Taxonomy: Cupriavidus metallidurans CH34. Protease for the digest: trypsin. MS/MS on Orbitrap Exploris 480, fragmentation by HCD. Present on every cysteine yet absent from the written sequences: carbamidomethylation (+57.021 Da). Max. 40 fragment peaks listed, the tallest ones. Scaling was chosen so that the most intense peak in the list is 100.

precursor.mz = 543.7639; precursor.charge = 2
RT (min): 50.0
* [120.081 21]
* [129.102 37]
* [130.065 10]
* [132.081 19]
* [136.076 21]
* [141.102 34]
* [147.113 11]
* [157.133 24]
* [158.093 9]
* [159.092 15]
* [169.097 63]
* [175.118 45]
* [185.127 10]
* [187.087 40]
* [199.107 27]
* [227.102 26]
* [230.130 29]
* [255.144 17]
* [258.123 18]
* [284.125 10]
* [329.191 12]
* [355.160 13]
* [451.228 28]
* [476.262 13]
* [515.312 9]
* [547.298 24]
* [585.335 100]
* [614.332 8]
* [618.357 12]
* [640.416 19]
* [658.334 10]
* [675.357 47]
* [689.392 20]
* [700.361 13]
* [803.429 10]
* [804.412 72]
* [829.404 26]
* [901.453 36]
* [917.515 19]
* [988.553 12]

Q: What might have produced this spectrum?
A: AWEDPAIER
Probability correct: 99%

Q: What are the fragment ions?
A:
- y1-NH3, 158.093
- imm(W), 159.092
- y1, 175.118
- a2, 230.130
- b2, 258.123
- int. DPA, 284.125
- y5, 585.335
- y6, 700.361
- y7, 829.404
Likely interfering peptide: LAPEQAFGPR [z=2] - b2 185.127, y3 329.191, y4 476.262, y5 547.298, y6 675.357, y8 901.453